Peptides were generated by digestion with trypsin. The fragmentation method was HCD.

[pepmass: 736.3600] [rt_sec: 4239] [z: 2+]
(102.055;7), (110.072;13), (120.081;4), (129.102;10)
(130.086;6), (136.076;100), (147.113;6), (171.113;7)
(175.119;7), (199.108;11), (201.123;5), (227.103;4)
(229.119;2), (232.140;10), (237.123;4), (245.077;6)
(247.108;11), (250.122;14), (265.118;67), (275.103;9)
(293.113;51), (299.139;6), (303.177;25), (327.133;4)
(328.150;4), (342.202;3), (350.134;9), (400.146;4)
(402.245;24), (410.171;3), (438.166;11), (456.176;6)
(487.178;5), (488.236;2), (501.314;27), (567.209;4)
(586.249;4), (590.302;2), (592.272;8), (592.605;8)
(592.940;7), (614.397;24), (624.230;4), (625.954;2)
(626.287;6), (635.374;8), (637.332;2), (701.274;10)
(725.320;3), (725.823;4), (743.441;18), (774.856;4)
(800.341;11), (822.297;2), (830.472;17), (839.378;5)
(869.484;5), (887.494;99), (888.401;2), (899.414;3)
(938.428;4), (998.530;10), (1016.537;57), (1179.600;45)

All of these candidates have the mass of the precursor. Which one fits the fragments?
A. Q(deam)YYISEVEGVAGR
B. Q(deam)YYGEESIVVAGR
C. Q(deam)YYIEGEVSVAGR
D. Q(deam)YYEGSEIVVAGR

Choice D (Q(deam)YYEGSEIVVAGR). Matching b and y ions: 9 for A, 12 for B, 9 for C and 14 for D.

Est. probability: 90%
Peak labels:
y(1)+ 175.119
y(2)+ 232.140
y(3)+ 303.177
y(4)+ 402.245
y(5)+ 501.314
y(6)+ 614.397
y(7)+ 743.441
y(8)+ 830.472
y(9)+ 887.494
y(10)+ 1016.537
y(11)+ 1179.600
y(11)++ 590.302
b(2)+ 293.113
b(3)+ 456.176
y(9)-H2O+ 869.484
y(10)-H2O+ 998.530
b(2)-H2O+ 275.103
b(3)-H2O+ 438.166
b(4)-H2O+ 567.209
b(5)-H2O+ 624.230
a(1)+ 102.055
a(2)+ 265.118
int. VA 171.113
int. YY-CO 299.139
int. YY 327.133
int. EIV 342.202
int. YEG 350.134
imm. Y 136.076